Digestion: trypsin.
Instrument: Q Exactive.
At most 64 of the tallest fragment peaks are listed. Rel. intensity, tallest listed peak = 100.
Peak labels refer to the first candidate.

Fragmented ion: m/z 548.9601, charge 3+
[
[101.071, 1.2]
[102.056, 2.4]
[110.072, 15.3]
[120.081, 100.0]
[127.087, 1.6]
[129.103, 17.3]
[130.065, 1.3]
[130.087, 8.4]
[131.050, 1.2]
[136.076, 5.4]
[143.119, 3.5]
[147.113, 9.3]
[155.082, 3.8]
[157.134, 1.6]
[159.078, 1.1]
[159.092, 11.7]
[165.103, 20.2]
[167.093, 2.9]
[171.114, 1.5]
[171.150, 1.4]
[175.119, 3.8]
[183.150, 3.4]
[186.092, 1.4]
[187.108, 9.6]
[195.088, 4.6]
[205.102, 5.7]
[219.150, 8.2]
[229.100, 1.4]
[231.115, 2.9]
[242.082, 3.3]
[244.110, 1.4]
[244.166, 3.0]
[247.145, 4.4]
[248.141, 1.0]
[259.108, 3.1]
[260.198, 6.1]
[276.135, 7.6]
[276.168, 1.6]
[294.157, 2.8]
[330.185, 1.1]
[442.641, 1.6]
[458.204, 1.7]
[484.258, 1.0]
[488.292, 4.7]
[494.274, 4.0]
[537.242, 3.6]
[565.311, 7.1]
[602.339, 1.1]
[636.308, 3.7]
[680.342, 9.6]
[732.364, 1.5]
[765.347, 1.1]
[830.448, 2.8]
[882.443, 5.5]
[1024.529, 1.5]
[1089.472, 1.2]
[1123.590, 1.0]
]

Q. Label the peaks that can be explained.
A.
  147.113 y1
  260.198 y2
  488.292 y4
  602.339 y5
  830.448 y7
  484.258 y8^2
  1024.529 y9
  1123.590 y10
  276.135 b2
  129.103 y1-18
  130.087 y1-17
  259.108 b2-17
  248.141 a2
  167.093 GH-28 internal
  195.088 GH internal
  219.150 FV-28 internal
  229.100 PM internal
  247.145 FV internal
  294.157 VGH internal
  101.071 Imm-Q
  102.056 Imm-E
  110.072 Imm-H
  120.081 Imm-F

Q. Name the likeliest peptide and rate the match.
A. FQFVVGHVENPMLK (high)

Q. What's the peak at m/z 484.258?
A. m/z 484.258, ion y8^2, the last 8 residues (HVENPMLK), charge 2+.